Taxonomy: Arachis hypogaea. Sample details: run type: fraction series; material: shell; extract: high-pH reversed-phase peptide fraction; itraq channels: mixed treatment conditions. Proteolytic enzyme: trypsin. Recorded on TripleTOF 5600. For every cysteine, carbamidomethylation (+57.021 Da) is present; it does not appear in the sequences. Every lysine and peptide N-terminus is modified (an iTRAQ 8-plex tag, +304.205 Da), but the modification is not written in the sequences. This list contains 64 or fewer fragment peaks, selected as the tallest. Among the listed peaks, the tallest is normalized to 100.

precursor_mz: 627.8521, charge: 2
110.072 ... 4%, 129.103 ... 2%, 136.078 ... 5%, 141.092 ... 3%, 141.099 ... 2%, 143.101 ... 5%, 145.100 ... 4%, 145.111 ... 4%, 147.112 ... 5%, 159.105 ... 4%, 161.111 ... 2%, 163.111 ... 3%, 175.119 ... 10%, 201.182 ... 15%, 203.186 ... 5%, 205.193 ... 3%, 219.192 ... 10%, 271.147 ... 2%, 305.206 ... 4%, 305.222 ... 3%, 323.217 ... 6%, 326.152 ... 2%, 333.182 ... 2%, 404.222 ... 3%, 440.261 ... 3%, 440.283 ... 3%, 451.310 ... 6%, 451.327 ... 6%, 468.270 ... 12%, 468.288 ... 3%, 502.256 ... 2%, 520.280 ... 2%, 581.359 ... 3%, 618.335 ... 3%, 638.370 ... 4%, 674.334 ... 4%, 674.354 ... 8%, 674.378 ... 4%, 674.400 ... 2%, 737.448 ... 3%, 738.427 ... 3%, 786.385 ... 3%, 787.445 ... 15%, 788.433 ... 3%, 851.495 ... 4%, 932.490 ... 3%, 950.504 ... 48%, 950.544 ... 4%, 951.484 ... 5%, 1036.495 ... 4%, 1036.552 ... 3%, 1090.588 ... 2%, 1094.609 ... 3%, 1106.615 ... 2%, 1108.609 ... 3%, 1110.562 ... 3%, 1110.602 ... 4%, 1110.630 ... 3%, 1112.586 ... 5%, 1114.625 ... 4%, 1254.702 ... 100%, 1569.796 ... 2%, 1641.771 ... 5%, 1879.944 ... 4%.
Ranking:
1. YLGVNASAR 99%
PTMs: only the fixed ones | Mass error: -11.0 ppm | Bonds covered: 7 of 8 | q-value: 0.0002 | Stretches of unproven order: S7-A8
Interpreted peaks:
y1	175.12
y3	333.18
y4	404.22
y7	674.35
y8	787.45
b1	468.27
b2	581.36
b3	638.37
b4	737.45
b5	851.50
a1	440.28
parent	1254.70
imm Y	136.08